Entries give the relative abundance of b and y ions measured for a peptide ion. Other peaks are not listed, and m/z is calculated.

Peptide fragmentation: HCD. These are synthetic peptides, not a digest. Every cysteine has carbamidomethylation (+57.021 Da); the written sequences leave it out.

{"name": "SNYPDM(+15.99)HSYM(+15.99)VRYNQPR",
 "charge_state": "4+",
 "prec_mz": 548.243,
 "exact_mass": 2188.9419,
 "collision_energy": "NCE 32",
 "mz": [175.119, 202.082, 272.172, 365.146, 466.757, 489.570, 538.582, 540.274, 576.924, 609.275, 621.806, 663.630, 665.322, 677.337, 733.852, 807.369, 864.883, 913.409],
 "rel_int": [3, 51, 2, 5, 2, 7, 17, 3, 18, 100, 8, 29, 25, 3, 21, 5, 5, 3],
 "ion": ["y1", "b2", "y2", "b3", "y7++", "y11+++", "y12+++", "y8++", "y13+++", "y14+++", "y9++", "y15+++", "y10++", "y5", "y11++", "y12++", "y13++", "y14++"]}

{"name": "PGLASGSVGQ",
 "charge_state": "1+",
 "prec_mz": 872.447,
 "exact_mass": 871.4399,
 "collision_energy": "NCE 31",
 "mz": [147.076, 155.081, 204.098, 268.166, 303.166, 339.203, 390.198, 426.235, 483.256, 534.252, 570.288, 605.289, 669.357, 726.378],
 "rel_int": [15, 43, 26, 100, 24, 79, 9, 54, 33, 51, 75, 22, 45, 25],
 "ion": ["y1", "b2", "y2", "b3", "y3", "b4", "y4", "b5", "b6", "y6", "b7", "y7", "b8", "b9"]}

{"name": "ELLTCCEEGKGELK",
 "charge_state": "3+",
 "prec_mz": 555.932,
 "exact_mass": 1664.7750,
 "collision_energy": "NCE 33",
 "mz": [147.113, 243.134, 260.197, 316.192, 445.235, 446.261, 525.250, 574.356, 605.266, 610.768, 631.377, 655.789, 712.331, 760.420, 768.873, 889.463, 1049.493, 1209.524, 1310.572],
 "rel_int": [17, 19, 26, 2, 2, 13, 25, 3, 78, 1, 16, 100, 40, 12, 2, 14, 23, 7, 2],
 "ion": ["y1", "b2", "y2", "y6++", "y8++", "y4", "y9++", "y5", "y10++", "b10++", "y6", "y11++", "y12++", "y7", "y13++", "y8", "y9", "y10", "y11"]}

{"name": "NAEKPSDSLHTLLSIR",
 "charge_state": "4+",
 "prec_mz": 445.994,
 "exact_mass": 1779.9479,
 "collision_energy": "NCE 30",
 "mz": [175.119, 186.087, 188.121, 288.203, 375.235, 420.259, 446.917, 476.801, 488.319, 489.616, 520.317, 536.286, 556.309, 577.830, 601.403, 621.346, 669.872, 702.451, 733.920, 839.510, 1241.685],
 "rel_int": [18, 6, 2, 13, 100, 22, 11, 6, 49, 16, 24, 2, 5, 17, 30, 18, 96, 44, 3, 20, 2],
 "ion": ["y1", "b2", "y3++", "y2", "y3", "y7++", "y12+++", "y8++", "y4", "y13+++", "y9++", "b15+++", "y15+++", "y10++", "y5", "y11++", "y12++", "y6", "y13++", "y7", "y11"]}

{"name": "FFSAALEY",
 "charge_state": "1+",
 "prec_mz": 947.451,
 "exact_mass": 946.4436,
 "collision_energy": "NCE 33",
 "mz": [182.081, 295.144, 311.124, 382.176, 424.208, 453.213, 495.245, 524.250, 637.334, 766.377],
 "rel_int": [10, 100, 19, 82, 11, 37, 5, 85, 16, 9],
 "ion": ["y1", "b2", "y2", "b3", "y3", "b4", "y4", "b5", "b6", "b7"]}

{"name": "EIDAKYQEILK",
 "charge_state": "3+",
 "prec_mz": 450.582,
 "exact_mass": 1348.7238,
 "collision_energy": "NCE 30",
 "mz": [147.113, 243.134, 260.197, 373.281, 397.226, 461.274, 496.792, 502.324, 554.306, 610.848, 630.382, 793.445, 848.415, 921.540],
 "rel_int": [40, 5, 28, 12, 3, 47, 58, 19, 100, 2, 18, 84, 12, 11],
 "ion": ["y1", "b2", "y2", "y3", "y6++", "y7++", "y8++", "y4", "y9++", "y10++", "y5", "y6", "b7", "y7"]}

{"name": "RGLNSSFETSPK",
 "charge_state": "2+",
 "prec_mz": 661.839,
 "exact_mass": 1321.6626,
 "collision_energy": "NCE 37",
 "mz": [147.113, 244.166, 327.214, 331.198, 432.245, 441.257, 496.743, 528.289, 561.288, 615.321, 762.389, 891.432, 992.480, 1079.512],
 "rel_int": [25, 100, 2, 16, 7, 4, 2, 4, 1, 17, 18, 28, 9, 20],
 "ion": ["y1", "y2", "b3", "y3", "y4", "b4", "b9++", "b5", "y5", "b6", "b7", "b8", "b9", "b10"]}

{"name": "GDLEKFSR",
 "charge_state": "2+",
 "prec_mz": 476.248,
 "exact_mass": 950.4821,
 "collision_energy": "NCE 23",
 "mz": [173.056, 175.119, 262.151, 286.140, 333.682, 390.224, 409.219, 415.182, 447.738, 537.314, 666.357, 690.346, 777.378, 779.441],
 "rel_int": [4, 3, 10, 17, 8, 100, 35, 17, 12, 48, 39, 6, 3, 8],
 "ion": ["b2", "y1", "y2", "b3", "y5++", "y6++", "y3", "b4", "y7++", "y4", "y5", "b6", "b7", "y6"]}

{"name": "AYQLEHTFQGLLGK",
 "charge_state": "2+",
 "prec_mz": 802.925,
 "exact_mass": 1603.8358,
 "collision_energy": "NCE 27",
 "mz": [147.113, 204.134, 235.108, 317.218, 363.166, 430.302, 476.250, 487.324, 500.782, 588.278, 605.293, 615.382, 621.846, 644.820, 685.875, 742.352, 762.451, 767.407, 843.400, 863.499, 990.468, 1000.557, 1118.526, 1129.600, 1175.548, 1242.684, 1288.632, 1370.743, 1401.716, 1458.738],
 "rel_int": [16, 100, 21, 63, 79, 11, 21, 32, 11, 32, 21, 16, 26, 11, 63, 32, 32, 32, 21, 47, 11, 95, 26, 58, 32, 47, 58, 11, 53, 16],
 "ion": ["y1", "y2", "b2", "y3", "b3", "y4", "b4", "y5", "y9++", "b10++", "b5", "y6", "y11++", "b11++", "y12++", "b6", "y7", "y13++", "b7", "y8", "b8", "y9", "b9", "y10", "b10", "y11", "b11", "y12", "b12", "b13"]}